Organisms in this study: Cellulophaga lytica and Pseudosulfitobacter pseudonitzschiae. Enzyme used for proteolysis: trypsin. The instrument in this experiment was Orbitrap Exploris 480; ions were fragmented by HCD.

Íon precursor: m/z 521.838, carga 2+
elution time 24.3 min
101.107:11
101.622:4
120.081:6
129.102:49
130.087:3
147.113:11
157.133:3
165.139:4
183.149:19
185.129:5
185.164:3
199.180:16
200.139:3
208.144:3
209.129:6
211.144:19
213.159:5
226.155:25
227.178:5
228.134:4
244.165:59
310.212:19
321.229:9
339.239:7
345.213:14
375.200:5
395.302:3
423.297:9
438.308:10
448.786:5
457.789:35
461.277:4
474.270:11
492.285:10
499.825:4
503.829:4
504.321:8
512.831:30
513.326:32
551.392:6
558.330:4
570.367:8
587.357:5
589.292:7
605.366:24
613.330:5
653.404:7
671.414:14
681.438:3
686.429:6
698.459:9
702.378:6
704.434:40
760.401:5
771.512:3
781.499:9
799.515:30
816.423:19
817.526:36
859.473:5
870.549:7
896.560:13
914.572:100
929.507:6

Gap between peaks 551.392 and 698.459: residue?
With a residue mass of 147.068, phenylalanine (F) matches the gap of 147.067.

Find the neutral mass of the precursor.
Computed: 1041.661 Da. Method: (m/z − 1.00728) × 2.

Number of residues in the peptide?
9 residues in total.

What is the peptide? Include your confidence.
KPLVIFTPK
Confidence: almost certain, 99%
Could also be: none close

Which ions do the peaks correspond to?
[(101.11, "a1"), (120.08, "imm. F"), (129.10, "y1-18"), (130.09, "y1-17"), (147.11, "y1"), (185.16, "int LV-28"), (208.14, "b2-18"), (209.13, "b2-17"), (211.14, "b4-17(2+)"), (213.16, "int LV"), (226.16, "b2"), (244.17, "y2"), (310.21, "int PLV"), (321.23, "b3-18"), (339.24, "b3"), (345.21, "y3"), (423.30, "int PLVI"), (438.31, "b4"), (448.79, "b8(2+)"), (457.79, "y8(2+)"), (461.28, "int VIFT"), (474.27, "y4-18"), (492.29, "y4"), (512.83, "prec-18(2+)"), (513.33, "prec-17(2+)"), (551.39, "b5"), (570.37, "int PLVIF"), (587.36, "y5-18"), (605.37, "y5"), (671.41, "int PLVIFT"), (681.44, "b6-17"), (686.43, "y6-18"), (698.46, "b6"), (704.43, "y6"), (771.51, "a7"), (781.50, "b7-18"), (799.52, "b7"), (817.53, "y7"), (896.56, "b8"), (914.57, "y8")]